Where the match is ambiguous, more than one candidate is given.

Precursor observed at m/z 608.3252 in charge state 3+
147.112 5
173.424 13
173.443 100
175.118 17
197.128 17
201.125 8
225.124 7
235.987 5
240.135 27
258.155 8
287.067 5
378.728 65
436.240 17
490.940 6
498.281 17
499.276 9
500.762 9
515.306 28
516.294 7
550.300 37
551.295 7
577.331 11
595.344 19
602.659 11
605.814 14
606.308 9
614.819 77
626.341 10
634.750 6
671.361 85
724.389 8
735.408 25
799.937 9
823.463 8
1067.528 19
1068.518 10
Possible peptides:
1. [-17.0265]-QLEKLEVEDIQPSRR (secure, 99%)
Modified residues: cyclisation to pyroglutamate on the N-terminus
Formula: C78H131N23O27
Error: -2.6 ppm
Share of listed intensity explained: 72%
Backbone bonds with an ion: 10 of 14
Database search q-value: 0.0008
Protein's organism: Clostridioides difficile
Observed mass: 1821.954 Da
Stretches of unproven order: Q1-L2, I10-Q11, P12-R14
Ions assigned: y1 = 175.118, y4 = 515.306, y4²⁺ = 258.155, y6²⁺ = 378.728, y7²⁺ = 436.240, y8²⁺ = 500.762, y9²⁺ = 550.300, y10²⁺ = 614.819, y11²⁺ = 671.361, y12²⁺ = 735.408, y13²⁺ = 799.937, b2 = 225.124, b5 = 595.344, b6 = 724.389, b7 = 823.463, b9 = 1067.528, y4-NH3 = 498.281, y5-NH3 = 626.341, y10-H2O²⁺ = 605.814, y10-NH3²⁺ = 606.308, b5-H2O = 577.331, a2 = 197.128, precursor-NH3³⁺ = 602.659

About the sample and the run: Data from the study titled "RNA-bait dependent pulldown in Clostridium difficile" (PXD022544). Sampled organism(s): Clostridioides difficile 630. Bait RNAs coupled to adaptor-biotin streptavidin Dynabeads M-270; lysate applied, washed, eluted with LDS sample buffer; LC-MS/MS on Orbitrap Fusion. Sample conditions: strain: 630; material: cell lysate; extract: RNA-bait pull-down eluate (streptavidin beads). Protease: trypsin. Fragmentation was carried out by HCD, with Orbitrap Fusion as the instrument.